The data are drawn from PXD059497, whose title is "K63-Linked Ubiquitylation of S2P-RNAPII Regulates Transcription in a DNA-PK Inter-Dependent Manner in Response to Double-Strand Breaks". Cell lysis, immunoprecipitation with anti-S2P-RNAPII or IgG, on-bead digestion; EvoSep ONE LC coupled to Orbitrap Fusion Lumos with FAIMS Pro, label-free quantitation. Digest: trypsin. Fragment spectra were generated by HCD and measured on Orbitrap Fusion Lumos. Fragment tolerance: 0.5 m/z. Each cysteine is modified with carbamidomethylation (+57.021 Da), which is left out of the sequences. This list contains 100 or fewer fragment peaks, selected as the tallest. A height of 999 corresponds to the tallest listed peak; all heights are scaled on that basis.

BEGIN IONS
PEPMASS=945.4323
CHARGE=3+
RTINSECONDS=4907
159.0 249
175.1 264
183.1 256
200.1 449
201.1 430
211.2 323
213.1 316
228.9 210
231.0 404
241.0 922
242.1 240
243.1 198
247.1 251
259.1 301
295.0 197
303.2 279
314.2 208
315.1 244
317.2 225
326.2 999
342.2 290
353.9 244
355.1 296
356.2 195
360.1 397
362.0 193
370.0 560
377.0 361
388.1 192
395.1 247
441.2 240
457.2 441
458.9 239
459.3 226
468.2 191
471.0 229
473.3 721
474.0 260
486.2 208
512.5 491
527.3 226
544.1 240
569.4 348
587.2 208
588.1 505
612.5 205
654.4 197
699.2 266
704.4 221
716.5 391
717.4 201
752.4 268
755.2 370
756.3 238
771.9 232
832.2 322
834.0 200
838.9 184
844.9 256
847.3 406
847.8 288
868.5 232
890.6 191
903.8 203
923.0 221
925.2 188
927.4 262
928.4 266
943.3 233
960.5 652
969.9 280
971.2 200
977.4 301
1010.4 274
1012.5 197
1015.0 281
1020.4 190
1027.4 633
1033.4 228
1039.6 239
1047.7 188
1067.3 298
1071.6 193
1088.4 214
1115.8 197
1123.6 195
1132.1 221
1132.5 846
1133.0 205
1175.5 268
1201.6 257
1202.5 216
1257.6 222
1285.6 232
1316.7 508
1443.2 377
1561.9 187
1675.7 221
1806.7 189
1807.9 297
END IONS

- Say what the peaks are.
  {"y1 +R": 175.1, "y2 +Q": 303.2, "y3 +G": 360.1, "y4 +L": 473.3, "y5 +D": 588.1, "y7 +MK": 847.3, "y8 +L": 960.5, "y9 +Q": 1088.4, "y10 +L": 1201.6, "y11 +D": 1316.7, "y12^2 +D": 716.5, "y14 +DE": 1675.7, "y14^2": 838.9, "y15 +M": 1806.7, "y15^2": 903.8, "y16^2 +M": 969.9, "y17^2 +D": 1027.4, "y19^2 +PL": 1132.5, "y19^3": 755.2, "b2 +EE": 259.1, "b3 +E": 388.1, "y3-H2O": 342.2, "y9-NH3": 1071.6, "b2-H2O": 241.0, "b9-H2O": 1010.4, "b22-H2O^2": 1257.6, "a2": 231.0, "y10 isotope": 1202.5}

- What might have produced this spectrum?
  EEEALPLDMMDEDDLQLMKDLGQR
ID confidence: 0.99

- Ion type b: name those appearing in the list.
  b2 and b3.

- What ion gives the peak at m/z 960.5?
  That's y8 at m/z 960.5, in other words the last 8 residues (LMKDLGQR), charge 1+.

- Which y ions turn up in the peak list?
  y1, y2, y3, y4, y5, y7, y8, y9, y10, y11, y12, y14, y15, y16, y17 and y19.